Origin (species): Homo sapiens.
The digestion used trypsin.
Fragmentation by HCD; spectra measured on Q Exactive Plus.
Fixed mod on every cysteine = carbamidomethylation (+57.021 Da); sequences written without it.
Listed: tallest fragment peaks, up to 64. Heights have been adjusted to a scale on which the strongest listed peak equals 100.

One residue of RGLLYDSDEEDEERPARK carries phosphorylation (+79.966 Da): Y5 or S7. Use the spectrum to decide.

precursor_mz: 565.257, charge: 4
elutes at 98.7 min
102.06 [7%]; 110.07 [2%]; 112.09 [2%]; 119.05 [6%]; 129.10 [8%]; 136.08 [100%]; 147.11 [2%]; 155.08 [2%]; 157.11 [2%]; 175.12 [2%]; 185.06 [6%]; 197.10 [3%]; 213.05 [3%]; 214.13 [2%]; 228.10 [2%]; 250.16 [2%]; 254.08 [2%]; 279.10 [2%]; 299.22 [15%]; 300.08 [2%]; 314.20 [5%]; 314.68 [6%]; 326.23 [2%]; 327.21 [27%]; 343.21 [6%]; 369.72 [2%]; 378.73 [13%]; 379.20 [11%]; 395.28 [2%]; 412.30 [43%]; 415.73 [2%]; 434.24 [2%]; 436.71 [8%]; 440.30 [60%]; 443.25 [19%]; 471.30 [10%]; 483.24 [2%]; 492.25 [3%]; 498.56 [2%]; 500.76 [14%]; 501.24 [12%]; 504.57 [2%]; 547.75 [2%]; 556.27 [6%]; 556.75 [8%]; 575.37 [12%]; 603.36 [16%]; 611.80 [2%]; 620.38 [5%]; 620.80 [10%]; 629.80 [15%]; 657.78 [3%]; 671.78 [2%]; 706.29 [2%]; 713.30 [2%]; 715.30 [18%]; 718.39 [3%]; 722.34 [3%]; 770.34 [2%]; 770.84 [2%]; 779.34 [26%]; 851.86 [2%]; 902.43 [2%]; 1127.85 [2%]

Fits S7, not Y5: b5 at 603.36 and b6 at 718.39. The modification is assigned to S7: RGLLYDS(ph)DEEDEERPARK.

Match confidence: confident
What each peak is: 102.06 [imm(E)], 112.09 [imm(R-NH3)], 129.10 [y1-H2O], 136.08 [imm(Y)], 147.11 [y1], 197.10 [b2-NH3], 214.13 [b2], 279.10 [internal-YD], 299.22 [a3], 314.20 [y5^2], 327.21 [b3], 369.72 [y6-H2O^2], 378.73 [y6^2], 412.30 [a4], 434.24 [y7-H2O^2], 440.30 [b4], 443.25 [y7^2], 471.30 [y4], 492.25 [y8-NH3^2], 500.76 [y8^2], 556.27 [y9-H2O^2], 575.37 [a5], 603.36 [b5], 620.80 [y10-H2O^2], 629.80 [y10^2], 718.39 [b6], 779.34 [y13-H3PO4^2], 902.43 [b8-H3PO4]